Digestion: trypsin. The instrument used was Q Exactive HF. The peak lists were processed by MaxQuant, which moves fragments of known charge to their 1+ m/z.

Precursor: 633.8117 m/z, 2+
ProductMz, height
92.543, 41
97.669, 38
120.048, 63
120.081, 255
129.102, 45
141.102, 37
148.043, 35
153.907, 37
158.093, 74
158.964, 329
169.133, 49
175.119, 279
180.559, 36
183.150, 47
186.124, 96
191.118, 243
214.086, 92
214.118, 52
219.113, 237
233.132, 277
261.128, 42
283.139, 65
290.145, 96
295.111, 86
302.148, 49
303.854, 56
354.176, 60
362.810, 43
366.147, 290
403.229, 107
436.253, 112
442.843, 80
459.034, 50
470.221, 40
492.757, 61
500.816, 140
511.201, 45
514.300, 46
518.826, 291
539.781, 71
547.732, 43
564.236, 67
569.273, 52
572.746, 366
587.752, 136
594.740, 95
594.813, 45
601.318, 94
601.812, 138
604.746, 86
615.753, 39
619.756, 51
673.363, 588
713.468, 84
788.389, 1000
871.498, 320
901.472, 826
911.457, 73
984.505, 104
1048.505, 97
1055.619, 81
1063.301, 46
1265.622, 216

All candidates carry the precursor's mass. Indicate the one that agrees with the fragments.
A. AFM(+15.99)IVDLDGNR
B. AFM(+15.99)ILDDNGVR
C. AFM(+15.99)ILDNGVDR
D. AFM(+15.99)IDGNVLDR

Option D. Tally of matched b and y ions: 6 for A, 6 for B, 7 for C and 9 for D.

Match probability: 99%
Peak identities:
y7: 788.389
y8: 901.472
y6: 673.363
b3: 366.147
y1: 175.119
int M(+15.99)I-CO: 233.132
Imm-F: 120.081
a2: 191.118
b2: 219.113
prec-CH4SO^2: 601.812
y3: 403.229
y9-CH4SO: 984.505
y9: 1048.505
int NV-CO: 186.124
y2: 290.145
int FM(+15.99): 295.111
y1-NH3: 158.093
int NV: 214.118
b3-CH4SO: 302.148
int M(+15.99)I: 261.128